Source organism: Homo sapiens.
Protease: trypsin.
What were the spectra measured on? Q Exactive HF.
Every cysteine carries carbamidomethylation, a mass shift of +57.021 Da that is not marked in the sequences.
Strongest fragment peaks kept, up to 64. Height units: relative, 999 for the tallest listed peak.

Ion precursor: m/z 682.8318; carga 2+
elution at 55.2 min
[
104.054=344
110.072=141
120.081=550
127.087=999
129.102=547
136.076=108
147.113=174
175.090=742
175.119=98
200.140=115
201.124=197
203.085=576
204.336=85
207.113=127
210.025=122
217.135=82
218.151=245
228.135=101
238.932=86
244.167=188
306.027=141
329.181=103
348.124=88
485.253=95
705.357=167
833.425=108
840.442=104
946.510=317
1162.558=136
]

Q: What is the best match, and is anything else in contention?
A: AMTDLQNMLEAK (0.99)

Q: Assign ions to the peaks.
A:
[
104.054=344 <imm M>
110.072=141 <?>
120.081=550 <?>
127.087=999 <?>
129.102=547 <y1-H2O>
136.076=108 <?>
147.113=174 <y1>
175.090=742 <a2>
175.119=98 <?>
200.140=115 <y2-H2O>
201.124=197 <y2-NH3>
203.085=576 <b2>
204.336=85 <?>
207.113=127 <?>
210.025=122 <?>
217.135=82 <?>
218.151=245 <y2>
228.135=101 <?>
238.932=86 <?>
244.167=188 <?>
306.027=141 <?>
329.181=103 <y3-H2O>
348.124=88 <MTD internal>
485.253=95 <?>
705.357=167 <y6>
833.425=108 <y7>
840.442=104 <?>
946.510=317 <y8>
1162.558=136 <y10>
]

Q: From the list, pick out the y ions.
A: y1, y2, y6, y7, y8 and y10.

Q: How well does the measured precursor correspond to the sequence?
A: Theoretical m/z = 682.8311, thus error = +1.1 ppm.

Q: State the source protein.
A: Golgin subfamily A member 3 (GOLGA3, Q08378), residues 483 to 494.

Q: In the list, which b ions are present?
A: b2.